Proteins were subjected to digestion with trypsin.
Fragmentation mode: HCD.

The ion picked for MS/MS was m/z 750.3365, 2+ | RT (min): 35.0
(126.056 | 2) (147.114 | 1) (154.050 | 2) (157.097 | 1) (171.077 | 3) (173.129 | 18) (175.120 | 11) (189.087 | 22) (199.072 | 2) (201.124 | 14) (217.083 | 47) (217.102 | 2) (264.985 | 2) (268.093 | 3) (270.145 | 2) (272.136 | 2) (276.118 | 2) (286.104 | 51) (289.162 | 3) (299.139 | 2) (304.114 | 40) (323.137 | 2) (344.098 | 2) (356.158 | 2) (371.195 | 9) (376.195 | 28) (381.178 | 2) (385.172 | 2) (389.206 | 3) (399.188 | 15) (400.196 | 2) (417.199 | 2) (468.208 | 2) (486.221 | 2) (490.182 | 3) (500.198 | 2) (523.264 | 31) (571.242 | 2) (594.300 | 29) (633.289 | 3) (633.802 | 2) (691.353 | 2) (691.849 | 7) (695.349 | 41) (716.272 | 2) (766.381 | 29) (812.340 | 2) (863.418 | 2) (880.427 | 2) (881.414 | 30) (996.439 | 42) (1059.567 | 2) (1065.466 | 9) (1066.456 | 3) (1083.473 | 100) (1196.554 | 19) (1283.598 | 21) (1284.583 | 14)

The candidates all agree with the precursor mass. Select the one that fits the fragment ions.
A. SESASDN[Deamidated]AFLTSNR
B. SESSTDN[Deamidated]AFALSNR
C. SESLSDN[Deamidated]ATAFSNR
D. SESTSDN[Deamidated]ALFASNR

C
A count of matched b and y ions gives 7 for A, 7 for B, 15 for C and 8 for D.

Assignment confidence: firm
Explained peaks: 175.120 (y1); 289.162 (y2); 376.195 (y3); 523.264 (y4); 594.300 (y5); 695.349 (y6); 766.381 (y7); 881.414 (y8); 996.439 (y9); 1083.473 (y10); 1196.554 (y11); 1283.598 (y12); 217.083 (b2); 304.114 (b3); 417.199 (b4); 272.136 (y2-NH3); 1065.466 (y10-H2O); 633.289 (y12-H2O^2+); 199.072 (b2-H2O); 286.104 (b3-H2O); 399.188 (b4-H2O); 486.221 (b5-H2O); 716.272 (b7-H2O); 189.087 (a2); 276.118 (a3); 389.206 (a4); 173.129 (int(SL-CO)); 201.124 (int(SL))